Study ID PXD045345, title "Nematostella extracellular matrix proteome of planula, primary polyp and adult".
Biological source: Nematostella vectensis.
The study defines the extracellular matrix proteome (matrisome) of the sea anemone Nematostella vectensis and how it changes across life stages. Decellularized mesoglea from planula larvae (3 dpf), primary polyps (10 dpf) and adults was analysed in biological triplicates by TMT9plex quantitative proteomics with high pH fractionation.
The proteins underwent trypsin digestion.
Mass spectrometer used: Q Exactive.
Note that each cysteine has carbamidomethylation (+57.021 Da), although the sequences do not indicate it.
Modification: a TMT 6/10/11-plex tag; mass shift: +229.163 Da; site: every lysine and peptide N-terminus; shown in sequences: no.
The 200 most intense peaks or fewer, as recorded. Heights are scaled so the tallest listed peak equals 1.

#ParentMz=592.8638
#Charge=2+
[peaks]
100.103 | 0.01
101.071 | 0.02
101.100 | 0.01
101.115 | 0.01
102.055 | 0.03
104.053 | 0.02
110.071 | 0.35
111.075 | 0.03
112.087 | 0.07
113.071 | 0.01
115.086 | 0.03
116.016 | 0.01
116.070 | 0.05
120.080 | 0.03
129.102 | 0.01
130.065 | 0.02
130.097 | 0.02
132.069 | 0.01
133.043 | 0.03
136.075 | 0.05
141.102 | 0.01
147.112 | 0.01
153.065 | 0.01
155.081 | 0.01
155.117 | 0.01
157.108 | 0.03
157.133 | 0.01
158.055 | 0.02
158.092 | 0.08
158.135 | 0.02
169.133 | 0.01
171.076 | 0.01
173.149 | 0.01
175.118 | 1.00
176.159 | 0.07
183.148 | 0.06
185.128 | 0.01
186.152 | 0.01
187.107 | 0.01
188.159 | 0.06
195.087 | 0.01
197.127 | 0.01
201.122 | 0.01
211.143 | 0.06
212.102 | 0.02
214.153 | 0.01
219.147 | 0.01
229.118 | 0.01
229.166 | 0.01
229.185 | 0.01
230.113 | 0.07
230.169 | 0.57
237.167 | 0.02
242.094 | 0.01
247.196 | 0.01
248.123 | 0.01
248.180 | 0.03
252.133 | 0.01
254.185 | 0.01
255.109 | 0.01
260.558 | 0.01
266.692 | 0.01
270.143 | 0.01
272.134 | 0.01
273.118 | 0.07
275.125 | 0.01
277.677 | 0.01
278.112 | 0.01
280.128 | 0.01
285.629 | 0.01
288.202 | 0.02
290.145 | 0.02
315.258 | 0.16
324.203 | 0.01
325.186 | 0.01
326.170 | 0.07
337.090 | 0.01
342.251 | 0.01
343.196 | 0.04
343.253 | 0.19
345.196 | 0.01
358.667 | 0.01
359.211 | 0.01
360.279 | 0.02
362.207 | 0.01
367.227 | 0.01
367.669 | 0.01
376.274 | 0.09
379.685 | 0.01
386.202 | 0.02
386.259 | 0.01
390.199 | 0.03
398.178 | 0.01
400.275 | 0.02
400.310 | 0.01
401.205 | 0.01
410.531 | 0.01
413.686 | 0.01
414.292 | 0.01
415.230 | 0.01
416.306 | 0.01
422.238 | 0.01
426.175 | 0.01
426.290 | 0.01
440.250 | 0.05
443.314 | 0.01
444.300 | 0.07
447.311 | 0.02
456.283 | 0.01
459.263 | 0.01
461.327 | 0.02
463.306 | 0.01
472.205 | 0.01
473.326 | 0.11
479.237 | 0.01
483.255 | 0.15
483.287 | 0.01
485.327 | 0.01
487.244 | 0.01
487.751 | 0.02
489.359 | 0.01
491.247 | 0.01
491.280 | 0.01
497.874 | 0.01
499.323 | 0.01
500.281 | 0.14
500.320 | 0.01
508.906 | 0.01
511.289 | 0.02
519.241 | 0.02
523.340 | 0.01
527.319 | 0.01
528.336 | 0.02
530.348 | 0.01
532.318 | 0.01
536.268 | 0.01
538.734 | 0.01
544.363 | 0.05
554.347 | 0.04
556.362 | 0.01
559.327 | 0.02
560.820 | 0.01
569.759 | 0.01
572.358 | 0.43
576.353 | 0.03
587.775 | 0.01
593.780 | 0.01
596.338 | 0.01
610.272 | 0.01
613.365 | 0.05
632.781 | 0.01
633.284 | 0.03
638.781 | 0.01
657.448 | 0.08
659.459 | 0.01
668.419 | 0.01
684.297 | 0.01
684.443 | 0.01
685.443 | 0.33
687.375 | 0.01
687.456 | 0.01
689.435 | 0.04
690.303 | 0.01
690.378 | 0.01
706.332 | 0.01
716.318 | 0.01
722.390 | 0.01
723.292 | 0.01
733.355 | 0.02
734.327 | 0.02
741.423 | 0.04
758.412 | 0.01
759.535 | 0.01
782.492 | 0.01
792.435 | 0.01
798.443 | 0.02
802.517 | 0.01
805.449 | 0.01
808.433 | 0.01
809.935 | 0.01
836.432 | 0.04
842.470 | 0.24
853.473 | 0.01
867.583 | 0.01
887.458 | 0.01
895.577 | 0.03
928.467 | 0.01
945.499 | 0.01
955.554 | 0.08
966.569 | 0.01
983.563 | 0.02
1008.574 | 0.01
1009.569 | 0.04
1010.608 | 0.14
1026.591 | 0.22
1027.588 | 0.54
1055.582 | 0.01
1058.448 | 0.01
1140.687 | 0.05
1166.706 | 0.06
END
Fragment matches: 175.118 y1+, 230.169 tag ion, 572.358 b3+, 685.443 b4+, 842.470 y7+, 343.253 b1+, 315.258 a1+, 483.255 y4-NH3+, 500.281 y4+, 1010.608 b7+, 158.092 y1-NH3+, 657.448 a4+, 326.170 internal PLD, 444.300 b2+, 112.087 R-NH3 immonium, 273.118 y2-NH3+, 230.113 internal TQ, 183.148 internal IP-CO, 211.143 internal IP, 544.363 a3+, 440.250 internal TQIP, 613.365 y5+, 343.196 internal TQI, 741.423 y6+, 554.347 b3-H2O+, 895.577 b6+, 157.108 y1-H2O+, 290.145 y2+, 212.102 internal TQ-H2O, 101.071 Q immonium, 386.202 y3-NH3+, 229.118 internal LD, 426.290 b2-H2O+, 325.186 internal TQI-H2O, 416.306 a2+, 782.492 b5+, 596.338 y5-NH3+, 867.583 a6+, 272.134 y2-H2O+, 201.122 internal LD-CO, 668.419 b4-NH3+, 362.207 y6-H2O++
Rank 1: ITQIPLDR
Chance of being right: 99%
PTMs: only the fixed ones
Theoretical neutral mass: 1183.7128 Da
Matched intensity: 57%
Bonds covered: 7 of 7
From protein: COMM domain-containing protein 6 (NEMVEDRAFT_v1g243323, A7S761)
Position in protein: 43-50
Organism: Nematostella vectensis
Neutral mass: 1183.713 Da